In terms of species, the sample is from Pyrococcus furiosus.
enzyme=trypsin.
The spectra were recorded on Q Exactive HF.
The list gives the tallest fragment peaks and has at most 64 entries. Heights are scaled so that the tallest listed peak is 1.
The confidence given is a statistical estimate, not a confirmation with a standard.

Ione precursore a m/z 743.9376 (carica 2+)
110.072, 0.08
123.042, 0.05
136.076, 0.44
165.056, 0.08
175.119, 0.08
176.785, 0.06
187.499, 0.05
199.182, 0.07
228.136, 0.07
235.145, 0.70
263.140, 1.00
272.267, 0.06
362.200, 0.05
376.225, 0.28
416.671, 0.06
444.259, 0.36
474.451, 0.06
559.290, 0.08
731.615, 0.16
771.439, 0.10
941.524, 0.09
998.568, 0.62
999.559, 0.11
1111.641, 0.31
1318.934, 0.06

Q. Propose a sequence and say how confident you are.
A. VYLLGGLLVDTPAR
Match confidence: secure, 99%
Next best: n/a

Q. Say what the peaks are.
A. y1+ +R = 175.119 | y4+ +TPA = 444.259 | y5+ +D = 559.290 | y7+ +LV = 771.439 | y10+ +GGL = 998.568 | y11+ +L = 1111.641 | b2+ +VY = 263.140 | b3+ +L = 376.225 | a2+ = 235.145 | LGG internal = 228.136 | immonium Y = 136.076

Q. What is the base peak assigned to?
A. The m/z 263.140 peak is b2+, meaning the first 2 residues (VY), charge 1+.

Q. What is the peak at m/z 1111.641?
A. m/z 1111.641 is identified as y11+, representing the last 11 residues (LGGLLVDTPAR), charge 1+.

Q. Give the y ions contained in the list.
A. y1, y4, y5, y7, y10 and y11.